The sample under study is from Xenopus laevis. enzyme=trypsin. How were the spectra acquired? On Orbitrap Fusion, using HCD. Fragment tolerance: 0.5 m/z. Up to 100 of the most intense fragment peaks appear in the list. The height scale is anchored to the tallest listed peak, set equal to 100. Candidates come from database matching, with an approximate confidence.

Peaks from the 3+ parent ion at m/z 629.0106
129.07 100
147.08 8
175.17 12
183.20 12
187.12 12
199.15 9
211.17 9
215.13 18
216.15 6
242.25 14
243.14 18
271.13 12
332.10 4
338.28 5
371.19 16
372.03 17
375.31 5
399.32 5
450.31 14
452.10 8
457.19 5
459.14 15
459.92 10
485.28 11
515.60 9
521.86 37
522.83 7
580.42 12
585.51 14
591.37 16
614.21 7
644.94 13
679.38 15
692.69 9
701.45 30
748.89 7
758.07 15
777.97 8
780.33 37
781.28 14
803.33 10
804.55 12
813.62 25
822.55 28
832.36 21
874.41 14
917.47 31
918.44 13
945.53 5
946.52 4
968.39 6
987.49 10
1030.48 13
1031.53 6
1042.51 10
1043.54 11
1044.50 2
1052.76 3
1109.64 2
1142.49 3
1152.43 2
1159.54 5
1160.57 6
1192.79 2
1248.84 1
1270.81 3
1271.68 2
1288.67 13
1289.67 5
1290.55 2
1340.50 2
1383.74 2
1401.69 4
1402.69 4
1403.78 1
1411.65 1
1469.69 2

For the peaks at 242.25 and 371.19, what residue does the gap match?
The gap comes to 128.94. The residue that fits is glutamate (E), residue mass 129.04.

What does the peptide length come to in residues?
Residues: 15.

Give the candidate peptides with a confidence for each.
- LKEILEEIHTNLYNR [very strong, 99%]

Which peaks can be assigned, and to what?
175.17 = y1; 242.25 = b2; 243.14 = b4²⁺; 271.13 = y2-H2O; 371.19 = b3; 450.31 = y7-H2O²⁺; 452.10 = y3; 459.14 = y7²⁺; 485.28 = b8²⁺; 515.60 = y8²⁺; 580.42 = y9²⁺ or b5-NH3; 591.37 = y14³⁺; 644.94 = y10²⁺; 679.38 = y5; 701.45 = y11²⁺; 748.89 = y12-H2O²⁺; 758.07 = y12²⁺; 780.33 = y6; 781.28 = y6 13C; 813.62 = y13-H2O²⁺; 822.55 = y13²⁺; 917.47 = y7; 918.44 = y7 13C; 1030.48 = y8; 1031.53 = y8 13C; 1142.49 = y9-NH3; 1159.54 = y9; 1288.67 = y10; 1289.67 = y10 13C; 1401.69 = y11; 1402.69 = y11 13C

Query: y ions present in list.
y1, y3, y5, y6, y7, y8, y9, y10, y11, y12, y13 and y14.

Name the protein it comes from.
Bifunctional glutamate/proline--tRNA ligase (eprs1.L, A0A8J1KP01), residues 1670 to 1684; the same sequence is also encoded elsewhere (other genes: 2).

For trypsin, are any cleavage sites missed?
No cut occurred after K2, so the count is 1.

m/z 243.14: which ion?
Assignment for m/z 243.14: b4²⁺, i.e. the first 4 residues (LKEI), charge 2+.